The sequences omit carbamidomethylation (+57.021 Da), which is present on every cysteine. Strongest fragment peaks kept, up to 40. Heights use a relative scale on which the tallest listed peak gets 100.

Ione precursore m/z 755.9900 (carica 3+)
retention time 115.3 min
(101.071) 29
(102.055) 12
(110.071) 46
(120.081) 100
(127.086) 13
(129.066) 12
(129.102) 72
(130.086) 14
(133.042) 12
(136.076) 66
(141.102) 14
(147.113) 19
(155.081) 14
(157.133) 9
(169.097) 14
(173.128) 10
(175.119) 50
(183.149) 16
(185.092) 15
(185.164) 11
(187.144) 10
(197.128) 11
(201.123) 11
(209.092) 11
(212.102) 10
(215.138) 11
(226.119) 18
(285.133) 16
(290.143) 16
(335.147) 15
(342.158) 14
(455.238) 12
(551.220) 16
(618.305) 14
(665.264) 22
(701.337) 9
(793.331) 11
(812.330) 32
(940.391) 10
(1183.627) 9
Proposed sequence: FHGLYQCTN(+0.98)GFQFNSECR
P(correct): 0.45
Alternatives: FHGLYQCTNGFQFNSECR via the M+1 peak, 0.45
Protein: Pappalysin-1 (PAPPA, Q13219); Precursor neutral mass: 2264.948 Da
Labelled peaks (best match): 120.081 Imm-F, 136.076 Imm-Y, 175.119 y1, 110.071 Imm-H, 812.330 y6, 101.071 Imm-Q, 665.264 y5, 285.133 b2, 551.220 y4, 335.147 y2, 618.305 b5, 342.158 b3, 455.238 b4, 133.042 Imm-C(cam), 102.055 Imm-E, 940.391 y7

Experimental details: The sample is from Homo sapiens. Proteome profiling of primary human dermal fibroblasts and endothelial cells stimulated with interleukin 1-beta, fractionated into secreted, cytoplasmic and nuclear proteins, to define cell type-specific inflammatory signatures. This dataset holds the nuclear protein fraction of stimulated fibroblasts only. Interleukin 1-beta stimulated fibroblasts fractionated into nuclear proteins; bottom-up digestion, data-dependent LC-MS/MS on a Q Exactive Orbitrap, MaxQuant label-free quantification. Peptides were generated by digestion with trypsin. The spectra were recorded with HCD fragmentation.